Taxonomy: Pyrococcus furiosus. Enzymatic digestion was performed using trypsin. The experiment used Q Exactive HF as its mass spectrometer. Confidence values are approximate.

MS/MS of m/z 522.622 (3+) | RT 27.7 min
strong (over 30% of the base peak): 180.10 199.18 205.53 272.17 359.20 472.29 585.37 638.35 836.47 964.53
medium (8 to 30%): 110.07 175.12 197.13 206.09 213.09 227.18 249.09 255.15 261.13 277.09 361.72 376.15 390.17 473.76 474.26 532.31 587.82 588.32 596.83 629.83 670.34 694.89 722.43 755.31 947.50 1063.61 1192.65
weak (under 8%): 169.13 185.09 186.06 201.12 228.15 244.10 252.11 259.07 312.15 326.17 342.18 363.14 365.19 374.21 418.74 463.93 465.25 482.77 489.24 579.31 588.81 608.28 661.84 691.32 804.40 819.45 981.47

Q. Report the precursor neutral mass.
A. That works out to 1564.844 Da: (m/z − 1.00728) × 3.

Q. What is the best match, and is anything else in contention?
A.
* ILM[Oxidation]EVQNHIISPR, probability 0.99

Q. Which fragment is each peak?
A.
| m/z | ion |
|---|---|
| 199.18 | a2 |
| 472.29 | y4 |
| 359.20 | y3 |
| 585.37 | y5 |
| 964.53 | y8 |
| 836.47 | y7 |
| 272.17 | y2 |
| 638.35 | y11-CH4SO^2 |
| 722.43 | y6 |
| 532.31 | y9^2 |
| 227.18 | b2 |
| 474.26 | y8-NH3^2 |
| 110.07 | imm H |
| 277.09 | M[Oxidation]E internal |
| 670.34 | y11^2 |
| 255.15 | y2-NH3 |
| 175.12 | y1 |
| 1063.61 | y9 |
| 376.15 | M[Oxidation]EV internal |
| 261.13 | LM[Oxidation] internal |
| 596.83 | y10^2 |
| 588.32 | y10-NH3^2 |
| 587.82 | y10-H2O^2 |
| 1192.65 | y10 |
| 249.09 | M[Oxidation]E-CO internal |
| 473.76 | y8-H2O^2 |
| 947.50 | y8-NH3 |
| 390.17 | LM[Oxidation]E internal |
| 361.72 | y6^2 |
| 259.07 | M[Oxidation]E-H2O internal |
| 482.77 | y8^2 |
| 342.18 | y3-NH3 |
| 201.12 | IS internal |
| 252.11 | NH internal |
| 185.09 | SP internal |
| 819.45 | y7-NH3 |
| 418.74 | y7^2 |
| 374.21 | b3 |
| 365.19 | NHI internal |
| 489.24 | LM[Oxidation]EV internal |